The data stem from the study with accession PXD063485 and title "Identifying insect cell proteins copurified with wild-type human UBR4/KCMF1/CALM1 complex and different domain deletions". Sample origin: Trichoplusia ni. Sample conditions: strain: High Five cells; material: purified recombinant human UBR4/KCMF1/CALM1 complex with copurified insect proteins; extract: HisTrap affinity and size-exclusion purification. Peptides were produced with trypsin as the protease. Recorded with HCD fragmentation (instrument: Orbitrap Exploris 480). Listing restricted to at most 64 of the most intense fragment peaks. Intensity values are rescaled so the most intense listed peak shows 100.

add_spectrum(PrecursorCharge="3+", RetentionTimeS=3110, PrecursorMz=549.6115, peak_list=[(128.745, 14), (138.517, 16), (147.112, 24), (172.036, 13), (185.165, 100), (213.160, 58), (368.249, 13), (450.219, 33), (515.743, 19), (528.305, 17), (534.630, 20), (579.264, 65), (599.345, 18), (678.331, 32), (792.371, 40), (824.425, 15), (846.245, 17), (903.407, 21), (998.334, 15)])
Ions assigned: 147.112 y(1) +K; 450.219 y(4) +ESS; 579.264 y(5) +E; 678.331 y(6) +V; 792.371 y(7) +N; 213.160 b(2) +LV; 528.305 b(5) +LSD; 599.345 b(6) +A; 903.407 y(8)-NH3; 515.743 y(9)-H2O²⁺; 185.165 a(2)
Sequence: LVLSDAQQNVEESSK (very strong)
Chemical formula: C68H115N19O28
Error: -2.0 ppm
Share of listed intensity explained: 77%
Backbone bonds with an ion: 8 of 14
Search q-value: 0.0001
Source protein: Ankyrin-1-like isoform X1 (LOC113497879, A0A7E5VYS0)
Order not fixed by the main ion series: L1-V2, L3-D5, E12-S14